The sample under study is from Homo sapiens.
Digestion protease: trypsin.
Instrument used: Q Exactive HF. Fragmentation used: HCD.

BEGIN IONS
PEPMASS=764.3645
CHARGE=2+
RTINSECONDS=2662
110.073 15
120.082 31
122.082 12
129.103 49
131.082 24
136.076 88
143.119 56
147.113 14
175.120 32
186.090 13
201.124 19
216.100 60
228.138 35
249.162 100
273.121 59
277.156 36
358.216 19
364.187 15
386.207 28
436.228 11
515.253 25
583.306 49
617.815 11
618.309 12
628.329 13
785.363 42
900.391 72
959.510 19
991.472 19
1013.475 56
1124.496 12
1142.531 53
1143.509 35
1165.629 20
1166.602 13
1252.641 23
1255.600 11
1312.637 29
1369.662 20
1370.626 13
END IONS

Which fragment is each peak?
175.120 -> y1; 436.228 -> y4; 583.306 -> y5; 785.363 -> y7; 900.391 -> y8; 1013.475 -> y9; 1142.531 -> y10; 1255.600 -> y11; 1312.637 -> y12; 1369.662 -> y13; 216.100 -> b2; 273.121 -> b3; 386.207 -> b4; 515.253 -> b5; 628.329 -> b6; 1124.496 -> y10-H2O; 131.082 -> a1; 120.082 -> imm(F)

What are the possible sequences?
  (cam)-TGGLEIDSDFGGFR [85%]